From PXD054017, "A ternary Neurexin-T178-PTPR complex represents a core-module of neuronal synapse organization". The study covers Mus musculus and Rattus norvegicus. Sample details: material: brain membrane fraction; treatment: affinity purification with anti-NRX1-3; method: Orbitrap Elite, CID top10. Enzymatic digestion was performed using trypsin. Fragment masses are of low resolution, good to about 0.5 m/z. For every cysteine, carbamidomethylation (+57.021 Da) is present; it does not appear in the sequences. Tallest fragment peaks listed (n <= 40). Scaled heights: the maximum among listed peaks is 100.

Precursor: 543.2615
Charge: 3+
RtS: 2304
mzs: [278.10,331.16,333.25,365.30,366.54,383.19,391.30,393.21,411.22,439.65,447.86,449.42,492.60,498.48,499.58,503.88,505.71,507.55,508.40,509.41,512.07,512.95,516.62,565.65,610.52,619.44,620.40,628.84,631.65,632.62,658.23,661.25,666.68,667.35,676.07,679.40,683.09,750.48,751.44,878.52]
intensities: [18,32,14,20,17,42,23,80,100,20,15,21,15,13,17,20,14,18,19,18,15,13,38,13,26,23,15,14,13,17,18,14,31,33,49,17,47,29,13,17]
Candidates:
  NYISNSAQSNGTLMK [0.90]
Mods: none
Precursor mass error: -2.8 ppm
Matched intensity: 22%
Bonds covered: 1 of 14
Observed mass: 1626.763 Da
Order not shown by the fragments: N1-S6, A7-K15
Annotated peaks:
278.10	y2 or b2
391.30	y3 or b3
439.65	b8++ or y8++
610.52	b12-H2O++ or y12-H2O++
619.44	y12++ or b12++
676.07	y13++ or b13++
679.40	b6
750.48	y7 or b7
878.52	y8 or b8